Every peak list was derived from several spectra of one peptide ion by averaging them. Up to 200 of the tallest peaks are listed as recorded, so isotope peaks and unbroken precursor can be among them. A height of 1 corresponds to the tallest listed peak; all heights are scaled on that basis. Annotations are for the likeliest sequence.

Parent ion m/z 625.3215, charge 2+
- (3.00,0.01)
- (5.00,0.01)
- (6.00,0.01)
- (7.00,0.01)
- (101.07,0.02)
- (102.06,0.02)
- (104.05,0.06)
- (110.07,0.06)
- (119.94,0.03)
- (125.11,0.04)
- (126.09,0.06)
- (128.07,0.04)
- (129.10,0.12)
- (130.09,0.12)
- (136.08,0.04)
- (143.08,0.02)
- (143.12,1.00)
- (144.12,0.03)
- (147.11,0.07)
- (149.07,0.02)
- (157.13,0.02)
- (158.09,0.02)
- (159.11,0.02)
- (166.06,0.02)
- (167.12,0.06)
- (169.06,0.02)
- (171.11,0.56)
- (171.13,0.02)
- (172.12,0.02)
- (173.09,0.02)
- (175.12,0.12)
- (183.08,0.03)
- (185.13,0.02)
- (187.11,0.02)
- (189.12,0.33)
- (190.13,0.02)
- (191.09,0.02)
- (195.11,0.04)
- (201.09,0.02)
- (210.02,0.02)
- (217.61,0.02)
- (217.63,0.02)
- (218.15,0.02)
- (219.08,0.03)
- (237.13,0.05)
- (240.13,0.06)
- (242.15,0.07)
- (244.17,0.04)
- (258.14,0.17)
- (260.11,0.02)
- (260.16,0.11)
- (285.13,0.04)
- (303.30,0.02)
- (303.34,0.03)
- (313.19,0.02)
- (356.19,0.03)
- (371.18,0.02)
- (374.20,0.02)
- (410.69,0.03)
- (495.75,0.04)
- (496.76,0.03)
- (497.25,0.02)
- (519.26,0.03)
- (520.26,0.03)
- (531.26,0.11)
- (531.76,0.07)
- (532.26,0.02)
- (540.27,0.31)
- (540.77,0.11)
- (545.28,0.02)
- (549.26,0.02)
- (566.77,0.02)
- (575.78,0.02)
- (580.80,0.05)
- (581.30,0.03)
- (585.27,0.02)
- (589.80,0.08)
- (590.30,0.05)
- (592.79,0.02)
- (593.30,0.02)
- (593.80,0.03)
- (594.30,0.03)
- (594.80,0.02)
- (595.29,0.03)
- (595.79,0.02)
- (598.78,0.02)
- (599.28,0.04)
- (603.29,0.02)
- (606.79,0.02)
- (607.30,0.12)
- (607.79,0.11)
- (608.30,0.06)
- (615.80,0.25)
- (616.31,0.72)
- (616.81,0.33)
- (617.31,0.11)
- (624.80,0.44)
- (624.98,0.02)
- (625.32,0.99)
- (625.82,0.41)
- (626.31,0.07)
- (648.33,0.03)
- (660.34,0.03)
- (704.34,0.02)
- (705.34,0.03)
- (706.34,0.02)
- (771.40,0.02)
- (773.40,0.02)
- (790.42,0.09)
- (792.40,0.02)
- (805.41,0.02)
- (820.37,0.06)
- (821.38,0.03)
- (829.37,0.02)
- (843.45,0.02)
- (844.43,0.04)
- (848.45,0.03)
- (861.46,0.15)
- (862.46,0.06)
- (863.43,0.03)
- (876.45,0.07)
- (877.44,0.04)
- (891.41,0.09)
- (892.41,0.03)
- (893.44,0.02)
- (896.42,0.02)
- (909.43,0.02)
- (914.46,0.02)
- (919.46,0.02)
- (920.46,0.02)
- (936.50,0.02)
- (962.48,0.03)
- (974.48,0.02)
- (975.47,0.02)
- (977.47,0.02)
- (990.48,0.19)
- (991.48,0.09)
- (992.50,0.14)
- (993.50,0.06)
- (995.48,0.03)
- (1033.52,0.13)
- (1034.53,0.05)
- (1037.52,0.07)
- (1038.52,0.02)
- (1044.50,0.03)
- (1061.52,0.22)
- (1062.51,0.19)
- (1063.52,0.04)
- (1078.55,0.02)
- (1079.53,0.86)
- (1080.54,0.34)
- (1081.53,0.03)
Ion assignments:
mz,ion
143.12,a2
625.32,parent++
1079.53,y9
171.11,b2
625.82,parent++ isotope
1080.54,y9 isotope
189.12,y1
540.27,y9++
1061.52,b10
990.48,b9
1062.51,b10 isotope
258.14,b3
861.46,y7
992.50,y8
1033.52,a10
260.16,y2
540.77,y9++ isotope
531.26,b10++
991.48,b9 isotope
790.42,y6
589.80,y10++
531.76,y9-NH3++
876.45,b8
242.15,y2-H2O
126.09,immonium K(ac)-NH3
240.13,b3-H2O
862.46,y7 isotope
993.50,y8 isotope
104.05,immonium M
1034.53,a10 isotope
580.80,y10-H2O++
590.30,y10++ isotope
136.08,immonium Y
844.43,y7-NH3
495.75,b9++
877.44,b8 isotope
1063.52,b10 2nd isotope
1044.50,b10-NH3
144.12,a2 isotope
581.30,y10-H2O++ isotope
1081.53,y9 2nd isotope
356.19,y3-H2O
219.08,int SM
496.76,y8++
848.45,a8
962.48,a9
374.20,y3
773.40,y6-NH3
172.12,b2 isotope
497.25,y8++ isotope
532.26,y9-NH3++ isotope
191.09,int SM-CO
187.11,int VS
190.13,y1 isotope
371.18,b4-H2O
159.11,int VS-CO
Top candidate: AVSMARPYNAK[Acetyl] (0.99)
Modifications: acetylation on K11
Monoisotopic mass: 1248.6285 Da
Cleavages seen: 8 of 10
Residues the ladder does not order: R6-Y8

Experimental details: Origin (species): Escherichia coli. Dissociation method: HCD.